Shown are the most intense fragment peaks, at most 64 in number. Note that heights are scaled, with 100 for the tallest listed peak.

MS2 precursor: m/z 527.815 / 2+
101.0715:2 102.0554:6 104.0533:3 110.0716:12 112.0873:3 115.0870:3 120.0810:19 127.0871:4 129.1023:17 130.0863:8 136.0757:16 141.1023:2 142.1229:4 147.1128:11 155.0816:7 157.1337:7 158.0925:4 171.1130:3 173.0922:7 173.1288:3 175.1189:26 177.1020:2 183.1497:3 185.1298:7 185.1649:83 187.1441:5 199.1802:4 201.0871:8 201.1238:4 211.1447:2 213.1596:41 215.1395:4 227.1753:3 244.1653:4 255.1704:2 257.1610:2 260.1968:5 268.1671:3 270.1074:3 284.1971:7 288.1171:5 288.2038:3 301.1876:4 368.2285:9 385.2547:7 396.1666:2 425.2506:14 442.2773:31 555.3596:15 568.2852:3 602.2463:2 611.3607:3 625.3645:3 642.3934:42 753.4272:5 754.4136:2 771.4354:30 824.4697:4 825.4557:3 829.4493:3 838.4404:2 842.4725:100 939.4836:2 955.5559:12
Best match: VLAESLGPLR, 0.99
Modifications: none
Formula: C47H83N13O14
Cleavages seen: 9 of 9
Protein's organism: Homo sapiens
Neutral mass: 1053.615 Da
Residues the ladder does not order: none
Labelled peaks: 842.4725 is y8; 185.1649 is a2; 642.3934 is y6; 213.1596 is b2; 442.2773 is y4; 771.4354 is y7; 175.1189 is y1; 555.3596 is y5; 425.2506 is y4-17; 955.5559 is y9; 368.2285 is y3-17; 201.0871 is int AE; 284.1971 is b3; 173.0922 is int AE-28; 157.1337 is int LA-28; 185.1298 is int LA; 155.0816 is int GP; 385.2547 is y3; 102.0554 is imm. E; 288.1171 is int AES; 753.4272 is y7-18; 127.0871 is int GP-28; 158.0925 is y1-17; 201.1238 is int SL; 824.4697 is y8-18; 270.1074 is int AES-18; 288.2038 is y2; 183.1497 is int PL-28; 625.3645 is y6-17; 268.1671 is int LGP; 112.0873 is imm. R-17; 173.1288 is int SL-28; 171.1130 is int LG; 211.1447 is int PL; 754.4136 is y7-17

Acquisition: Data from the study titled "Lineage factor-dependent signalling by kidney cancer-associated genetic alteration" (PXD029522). Sample from Homo sapiens. Experimental condition: material: cells; health: clear cell renal cell carcinoma; treatment: anti-HIF2A pull-down. Digestion: trypsin. Which instrument and fragmentation? Q Exactive and HCD.